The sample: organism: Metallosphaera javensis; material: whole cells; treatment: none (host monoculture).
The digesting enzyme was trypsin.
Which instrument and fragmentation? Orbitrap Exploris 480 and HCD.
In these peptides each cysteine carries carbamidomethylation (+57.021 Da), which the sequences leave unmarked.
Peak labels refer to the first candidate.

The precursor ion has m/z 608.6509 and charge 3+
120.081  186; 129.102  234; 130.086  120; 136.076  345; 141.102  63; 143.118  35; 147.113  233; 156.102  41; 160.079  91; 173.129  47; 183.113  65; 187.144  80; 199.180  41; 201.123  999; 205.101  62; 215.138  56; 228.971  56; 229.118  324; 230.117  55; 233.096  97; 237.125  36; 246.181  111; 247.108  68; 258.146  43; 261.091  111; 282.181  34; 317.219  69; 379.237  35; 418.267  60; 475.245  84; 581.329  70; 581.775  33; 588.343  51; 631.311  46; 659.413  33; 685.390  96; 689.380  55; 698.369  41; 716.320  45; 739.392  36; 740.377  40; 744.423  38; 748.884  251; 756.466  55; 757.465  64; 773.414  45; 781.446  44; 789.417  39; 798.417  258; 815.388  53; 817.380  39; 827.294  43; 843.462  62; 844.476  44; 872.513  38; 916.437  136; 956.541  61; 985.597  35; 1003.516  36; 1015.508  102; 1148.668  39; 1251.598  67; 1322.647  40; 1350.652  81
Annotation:
147.113  y1 +K
246.181  y2 +V
317.219  y3 +A
418.267  y4 +T
581.329  y5 +Y
781.446  y7 +TV
748.884  y13^2+
798.417  y14^2+ +V
229.118  b2 +DL
129.102  y1-18
130.086  y1-17
740.377  y13-17^2+
789.417  y14-18^2+
201.123  a2
136.076  imm Y
Peptide call: DLVTVREDDTVYTAVK (prob. 99%)
Mods: none; Chemical formula: C79H130N20O29; Calculated mass: 1822.9313 Da; Mass error: -0.2 ppm; Share of listed intensity explained: 52%; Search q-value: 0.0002; Observed mass: 1822.931 Da